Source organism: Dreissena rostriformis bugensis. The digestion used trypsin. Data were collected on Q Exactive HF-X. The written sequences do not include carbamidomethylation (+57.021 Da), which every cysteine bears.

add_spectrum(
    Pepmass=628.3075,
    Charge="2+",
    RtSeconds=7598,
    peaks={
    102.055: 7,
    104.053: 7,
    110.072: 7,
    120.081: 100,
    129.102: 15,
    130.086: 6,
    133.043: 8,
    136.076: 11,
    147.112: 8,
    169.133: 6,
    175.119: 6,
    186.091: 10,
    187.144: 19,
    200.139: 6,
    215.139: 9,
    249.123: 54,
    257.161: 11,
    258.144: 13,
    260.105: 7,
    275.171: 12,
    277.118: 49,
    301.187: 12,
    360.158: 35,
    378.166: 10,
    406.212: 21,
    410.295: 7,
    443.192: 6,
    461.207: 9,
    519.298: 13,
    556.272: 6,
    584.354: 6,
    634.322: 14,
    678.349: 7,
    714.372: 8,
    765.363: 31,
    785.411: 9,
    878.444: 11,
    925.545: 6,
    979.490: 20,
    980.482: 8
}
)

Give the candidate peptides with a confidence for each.
FETIMDLMQK, confident

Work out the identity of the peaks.
120.081  immonium F
249.123  a2
277.118  b2
360.158  b3-18
765.363  y6
406.212  y3
979.490  y8
187.144  int TI-28
129.102  y1-18
634.322  y5
258.144  y2-17
519.298  y4
275.171  y2
257.161  y2-18
878.444  y7
378.166  b3
461.207  int TIMD
215.139  int TI
147.112  y1
104.053  immonium M
102.055  immonium E
260.105  int MQ
130.086  y1-17

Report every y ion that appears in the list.
y1, y2, y3, y4, y5, y6, y7 and y8.